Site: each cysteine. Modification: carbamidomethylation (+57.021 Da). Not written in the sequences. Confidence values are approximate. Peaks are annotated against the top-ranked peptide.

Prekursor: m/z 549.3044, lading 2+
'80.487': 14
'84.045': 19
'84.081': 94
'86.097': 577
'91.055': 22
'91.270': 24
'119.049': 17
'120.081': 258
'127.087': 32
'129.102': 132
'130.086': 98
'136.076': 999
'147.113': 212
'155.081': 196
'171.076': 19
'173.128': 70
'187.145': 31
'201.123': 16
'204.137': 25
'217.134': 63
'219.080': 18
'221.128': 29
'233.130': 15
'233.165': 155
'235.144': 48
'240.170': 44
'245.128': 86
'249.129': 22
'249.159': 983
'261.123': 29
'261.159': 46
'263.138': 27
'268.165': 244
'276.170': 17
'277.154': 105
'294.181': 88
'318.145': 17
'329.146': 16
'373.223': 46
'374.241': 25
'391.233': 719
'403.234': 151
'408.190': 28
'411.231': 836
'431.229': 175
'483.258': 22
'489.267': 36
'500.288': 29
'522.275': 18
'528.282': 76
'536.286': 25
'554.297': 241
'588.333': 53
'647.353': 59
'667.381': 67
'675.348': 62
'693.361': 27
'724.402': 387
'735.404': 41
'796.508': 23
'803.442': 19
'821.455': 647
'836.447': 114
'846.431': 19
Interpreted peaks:
84.08 → imm(K-NH3)
86.10 → imm(L/I)
120.08 → imm(F)
127.09 → internal-PG-CO
129.10 → y1-H2O
130.09 → y1-NH3
136.08 → imm(Y)
147.11 → y1
155.08 → internal-PG
217.13 → internal-PF-CO
233.13 → internal-YP-CO
245.13 → internal-PF
249.16 → a2
261.12 → internal-YP
268.17 → internal-IPG
276.17 → y2-H2O
277.15 → b2
294.18 → y2
373.22 → y3-H2O
391.23 → y3
403.23 → a4
408.19 → internal-YPF
411.23 → y7^2
431.23 → b4
528.28 → internal-PGIYP
536.29 → y4-H2O
554.30 → y4
667.38 → y5
675.35 → internal-PGIYPF
724.40 → y6
821.46 → y7
Interpretation: YIPGIYPFK
Confidence: 99%
Theoretical neutral mass: 1096.5957 Da
Matched intensity: 87%
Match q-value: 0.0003
Organism: Segatella baroniae
Measured neutral mass: 1096.594 Da
Residues whose order the peaks leave open: Y1-I2

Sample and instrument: The origin of the sample is Segatella baroniae B14. Experimental condition: strain: B14; material: cells; medium: M2-B. Proteolysis was carried out with trypsin. Fragmentation was carried out by HCD, with Q Exactive HF as the instrument.